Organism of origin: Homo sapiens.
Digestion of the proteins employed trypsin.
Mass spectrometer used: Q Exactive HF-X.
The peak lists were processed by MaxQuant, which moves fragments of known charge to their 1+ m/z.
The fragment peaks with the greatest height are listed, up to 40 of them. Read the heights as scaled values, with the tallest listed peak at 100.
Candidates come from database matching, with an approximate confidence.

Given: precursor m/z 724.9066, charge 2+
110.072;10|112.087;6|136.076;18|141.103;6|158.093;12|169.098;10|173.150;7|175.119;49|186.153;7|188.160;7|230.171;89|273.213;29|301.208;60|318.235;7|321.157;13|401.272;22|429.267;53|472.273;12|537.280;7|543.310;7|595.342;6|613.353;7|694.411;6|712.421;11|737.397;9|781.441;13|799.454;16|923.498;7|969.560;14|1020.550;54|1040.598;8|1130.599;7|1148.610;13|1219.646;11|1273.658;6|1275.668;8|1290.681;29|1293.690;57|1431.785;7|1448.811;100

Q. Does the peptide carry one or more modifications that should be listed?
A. Yes - a TMT 6/10/11-plex tag on the N-terminus.

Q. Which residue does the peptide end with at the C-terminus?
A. Arginine (R)

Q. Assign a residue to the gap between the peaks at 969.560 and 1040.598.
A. The gap equals 71.038 and corresponds to alanine (A), which has a residue mass of 71.037.

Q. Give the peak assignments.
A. 175.119 [y1 +R] | 537.280 [y5] | 737.397 [y7 +SL] | 923.498 [y9 +SV] | 1020.550 [y10 +P] | 1148.610 [y11 +Q] | 301.208 [b1 +(+229.16)-A] | 429.267 [b2 +Q] | 613.353 [b4 +PS] | 712.421 [b5 +V] | 799.454 [b6 +S] | 969.560 [b8 +LG] | 1040.598 [b9 +A] | 158.093 [y1-17] | 321.157 [y2-17] | 1130.599 [y11-18] | 595.342 [b4-18] | 694.411 [b5-18] | 781.441 [b6-18] | 273.213 [a1] | 401.272 [a2] | 1448.811 [precursor] | 112.087 [imm. R-17] | 136.076 [imm. Y] | 230.171 [whole tag]

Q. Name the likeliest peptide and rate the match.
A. (+229.16)-AQPSVSLGAAYR
Match probability: 99%

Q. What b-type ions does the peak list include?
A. b1, b2, b4, b5, b6, b8 and b9.